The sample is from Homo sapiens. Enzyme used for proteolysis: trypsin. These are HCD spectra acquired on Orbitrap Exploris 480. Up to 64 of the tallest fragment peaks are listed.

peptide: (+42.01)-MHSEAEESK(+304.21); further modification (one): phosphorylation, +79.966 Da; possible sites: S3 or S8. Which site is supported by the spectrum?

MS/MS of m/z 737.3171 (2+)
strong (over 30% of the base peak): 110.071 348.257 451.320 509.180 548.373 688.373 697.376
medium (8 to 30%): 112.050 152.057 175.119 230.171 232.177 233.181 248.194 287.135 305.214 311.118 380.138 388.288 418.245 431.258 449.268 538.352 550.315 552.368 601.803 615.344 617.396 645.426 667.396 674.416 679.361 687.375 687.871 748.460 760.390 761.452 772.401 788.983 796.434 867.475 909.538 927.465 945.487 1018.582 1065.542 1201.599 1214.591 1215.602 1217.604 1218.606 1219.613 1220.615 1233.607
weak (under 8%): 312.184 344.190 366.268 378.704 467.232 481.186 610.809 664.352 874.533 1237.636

y2 at 538.352, y3 at 667.396 and y5 at 867.475 can be matched with the modification on S3, but not with it on S8. The location is S3: (+42.01)-MHS(+79.97)EAEESK(+304.21).

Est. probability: 0.99
Labelled peaks: y1 +K(+304.21) = 451.320, y2 +S = 538.352, y3 +E = 667.396, y4 +E = 796.434, y5 +A = 867.475, b2 +(+42.01)-MH = 311.118, y7-98 = 1065.542, y8-98(2+) = 601.803, b3-98 = 380.138, b4-98 = 509.180, immonium H = 110.071, intact tag = 305.214